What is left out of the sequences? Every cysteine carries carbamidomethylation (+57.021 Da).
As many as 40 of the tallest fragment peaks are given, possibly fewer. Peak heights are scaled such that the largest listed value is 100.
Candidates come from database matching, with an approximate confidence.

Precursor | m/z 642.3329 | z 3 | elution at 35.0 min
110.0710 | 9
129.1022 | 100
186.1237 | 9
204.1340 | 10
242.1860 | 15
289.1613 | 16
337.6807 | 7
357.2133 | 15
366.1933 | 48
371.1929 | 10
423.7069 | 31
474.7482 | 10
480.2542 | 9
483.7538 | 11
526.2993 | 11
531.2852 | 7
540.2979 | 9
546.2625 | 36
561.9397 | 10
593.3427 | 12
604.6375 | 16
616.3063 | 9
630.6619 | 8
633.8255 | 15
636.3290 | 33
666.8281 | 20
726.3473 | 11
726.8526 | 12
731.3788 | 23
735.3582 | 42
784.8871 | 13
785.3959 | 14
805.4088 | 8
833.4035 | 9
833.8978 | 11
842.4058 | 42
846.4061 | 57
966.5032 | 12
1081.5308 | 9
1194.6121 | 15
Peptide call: LKDVHTGNTLN[Deamidated]GKGAENR
Certainty: 0.99
Other candidates: nothing close
PTMs: deamidation on N11 | Error: +0.3 ppm | Share of listed intensity explained: 77% | Backbone bonds with an ion: 12 of 17 | Taxon: Bacteroides intestinalis
Ion assignments: 110.0710 is immonium H | 186.1237 is int(GK) | 242.1860 is b2 | 289.1613 is y2 | 337.6807 is y6^2 | 357.2133 is b3 | 366.1933 is y7^2 | 423.7069 is y8^2 | 474.7482 is b9-H2O^2 | 480.2542 is y9^2 | 483.7538 is b9^2 | 531.2852 is b10-H2O^2 | 540.2979 is b10^2 | 546.2625 is y5 | 561.9397 is y16^3 | 593.3427 is b5 | 604.6375 is y17^3 | 616.3063 is y12^2 | 636.3290 is p-H2O^3 | 666.8281 is y13^2 | 726.3473 is y14-H2O^2 | 726.8526 is y14-H2O^2 iso1 | 731.3788 is y7 | 735.3582 is y14^2 | 784.8871 is y15^2 | 785.3959 is y15^2 iso1 | 833.4035 is y16-H2O^2 | 833.8978 is y16-NH3^2 | 842.4058 is y16^2 | 846.4061 is y8 | 966.5032 is b9 | 1194.6121 is b11

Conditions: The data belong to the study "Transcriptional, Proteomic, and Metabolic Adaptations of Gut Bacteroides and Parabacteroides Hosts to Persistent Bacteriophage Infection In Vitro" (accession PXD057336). Peptides were produced with trypsin as the protease. Fragmentation by HCD; spectra measured on Orbitrap Exploris 480.